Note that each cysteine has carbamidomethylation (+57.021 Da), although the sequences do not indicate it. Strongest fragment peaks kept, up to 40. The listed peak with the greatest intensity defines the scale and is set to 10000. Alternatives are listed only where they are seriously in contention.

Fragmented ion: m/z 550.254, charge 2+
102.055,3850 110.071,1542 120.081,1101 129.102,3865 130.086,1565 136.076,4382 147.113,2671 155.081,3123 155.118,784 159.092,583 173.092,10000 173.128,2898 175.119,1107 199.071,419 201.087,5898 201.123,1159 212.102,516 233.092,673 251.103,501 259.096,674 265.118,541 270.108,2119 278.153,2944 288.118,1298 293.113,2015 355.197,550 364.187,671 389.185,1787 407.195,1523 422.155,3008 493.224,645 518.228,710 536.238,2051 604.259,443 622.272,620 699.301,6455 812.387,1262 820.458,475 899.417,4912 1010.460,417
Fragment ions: 147.113: y1+, 278.153: y2+, 407.195: y3+, 536.238: y4+, 699.301: y5+, 812.387: y6+, 899.417: y7+, 201.087: b2+, 288.118: b3+, 129.102: y1-H2O+, 130.086: y1-NH3+, 389.185: y3-H2O+, 518.228: y4-H2O+, 270.108: b3-H2O+, 173.092: a2+, 173.128: int SI-CO, 201.123: int SI, 265.118: int YE-CO, 293.113: int YE, 364.187: int SIY, 422.155: int YEE, 102.055: Imm-E, 136.076: Imm-Y
Candidate sequences:
1) AESIYEEMK (secure)
Theoretical neutral mass: 1098.4903 Da
Bonds covered: 7 of 8
Protein: Trafficking protein particle complex subunit 8 (TRAPPC8, Q9Y2L5)
Taxon: Homo sapiens
Precursor neutral mass: 1098.493 Da
Order not fixed by the main ion series: A1-E2

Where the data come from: Sample species: Homo sapiens. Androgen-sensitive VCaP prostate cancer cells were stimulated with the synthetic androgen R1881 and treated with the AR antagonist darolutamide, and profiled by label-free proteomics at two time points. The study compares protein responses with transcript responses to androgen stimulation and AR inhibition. Recorded for this sample: strain: VCaP; material: prostate cancer cell line. The peptides result from digestion with trypsin. Instrument used: Q Exactive Plus. Fragmentation used: HCD.